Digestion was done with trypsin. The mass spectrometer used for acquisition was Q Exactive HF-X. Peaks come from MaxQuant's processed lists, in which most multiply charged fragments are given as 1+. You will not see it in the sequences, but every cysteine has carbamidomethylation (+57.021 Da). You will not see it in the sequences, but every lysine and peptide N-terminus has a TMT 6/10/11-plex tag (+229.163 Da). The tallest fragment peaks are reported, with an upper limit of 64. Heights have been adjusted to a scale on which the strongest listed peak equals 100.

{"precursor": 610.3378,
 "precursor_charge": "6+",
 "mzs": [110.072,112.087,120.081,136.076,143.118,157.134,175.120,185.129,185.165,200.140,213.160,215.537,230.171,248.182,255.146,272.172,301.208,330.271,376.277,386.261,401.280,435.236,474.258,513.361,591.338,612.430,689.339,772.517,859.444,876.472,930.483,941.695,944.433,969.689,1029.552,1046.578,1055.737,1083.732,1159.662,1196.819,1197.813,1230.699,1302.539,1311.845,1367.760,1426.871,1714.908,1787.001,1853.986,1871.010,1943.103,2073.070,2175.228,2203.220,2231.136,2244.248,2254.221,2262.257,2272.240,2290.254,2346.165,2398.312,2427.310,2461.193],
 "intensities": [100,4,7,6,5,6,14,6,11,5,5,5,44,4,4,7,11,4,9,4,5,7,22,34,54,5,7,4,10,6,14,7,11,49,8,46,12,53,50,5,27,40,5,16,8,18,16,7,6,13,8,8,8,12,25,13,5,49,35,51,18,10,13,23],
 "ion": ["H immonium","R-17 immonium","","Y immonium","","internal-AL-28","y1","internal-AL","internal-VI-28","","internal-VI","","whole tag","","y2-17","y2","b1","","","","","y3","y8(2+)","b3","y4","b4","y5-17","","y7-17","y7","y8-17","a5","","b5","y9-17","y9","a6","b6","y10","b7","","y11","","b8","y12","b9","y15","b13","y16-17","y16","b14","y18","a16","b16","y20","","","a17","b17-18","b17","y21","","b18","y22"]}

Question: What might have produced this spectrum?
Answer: AVIVKNIDDGTSDRPYSHALVAGIDRYPR, probability 99%

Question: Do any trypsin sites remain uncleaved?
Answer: 2 missed: after K5 and R26.

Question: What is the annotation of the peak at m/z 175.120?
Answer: The ion observed at m/z 175.120 is y1. It represents the last residue (R), charge 1+.